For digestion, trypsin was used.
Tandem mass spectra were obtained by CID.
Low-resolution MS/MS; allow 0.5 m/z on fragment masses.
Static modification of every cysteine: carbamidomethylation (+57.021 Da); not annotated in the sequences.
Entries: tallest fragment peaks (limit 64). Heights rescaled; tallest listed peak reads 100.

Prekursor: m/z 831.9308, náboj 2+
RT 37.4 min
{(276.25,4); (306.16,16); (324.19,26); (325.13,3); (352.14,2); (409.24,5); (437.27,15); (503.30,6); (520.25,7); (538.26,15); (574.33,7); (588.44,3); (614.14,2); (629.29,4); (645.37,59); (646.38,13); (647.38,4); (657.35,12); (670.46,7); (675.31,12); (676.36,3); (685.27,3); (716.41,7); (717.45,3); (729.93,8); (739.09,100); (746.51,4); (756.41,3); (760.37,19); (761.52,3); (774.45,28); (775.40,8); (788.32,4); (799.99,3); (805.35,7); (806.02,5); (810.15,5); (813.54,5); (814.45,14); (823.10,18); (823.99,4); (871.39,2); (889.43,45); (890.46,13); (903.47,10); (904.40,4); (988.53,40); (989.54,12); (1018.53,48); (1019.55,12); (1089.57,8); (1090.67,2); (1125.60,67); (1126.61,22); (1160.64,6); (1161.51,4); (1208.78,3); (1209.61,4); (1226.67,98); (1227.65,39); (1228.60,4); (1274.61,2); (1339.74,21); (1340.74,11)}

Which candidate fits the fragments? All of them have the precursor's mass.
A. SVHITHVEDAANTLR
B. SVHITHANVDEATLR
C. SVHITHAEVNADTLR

Option A. How many b and y ions does each candidate match? 23 for A, 14 for B and 14 for C.

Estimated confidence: 99%
Fragment assignments: {"b(3)-18": 306.16, "b(3)": 324.19, "a(4)": 409.24, "b(4)": 437.27, "y(4)": 503.30, "b(5)-18": 520.25, "b(5)": 538.26, "y(5)": 574.33, "y(6)": 645.37, "y(6) isotope": 646.38, "b(6)-18": 657.35, "y(12)^2+": 670.46, "b(6)": 675.31, "b(6) isotope": 676.36, "y(13)-18^2+": 729.93, "y(13)^2+": 739.09, "a(7)": 746.51, "b(7)-18": 756.41, "y(7)": 760.37, "y(7) isotope": 761.52, "b(7)": 774.45, "b(7) isotope": 775.40, "precursor-18^2+": 823.10, "y(8)-18": 871.39, "y(8)": 889.43, "y(8) isotope": 890.46, "b(8)": 903.47, "b(8) isotope": 904.40, "y(9)": 988.53, "y(9) isotope": 989.54, "b(9)": 1018.53, "b(9) isotope": 1019.55, "b(10)": 1089.57, "b(10) isotope": 1090.67, "y(10)": 1125.60, "y(10) isotope": 1126.61, "b(11)": 1160.64, "b(11) isotope": 1161.51, "y(11)-17": 1209.61, "y(11)": 1226.67, "y(11) isotope": 1227.65, "b(12)": 1274.61, "y(12)": 1339.74, "y(12) isotope": 1340.74}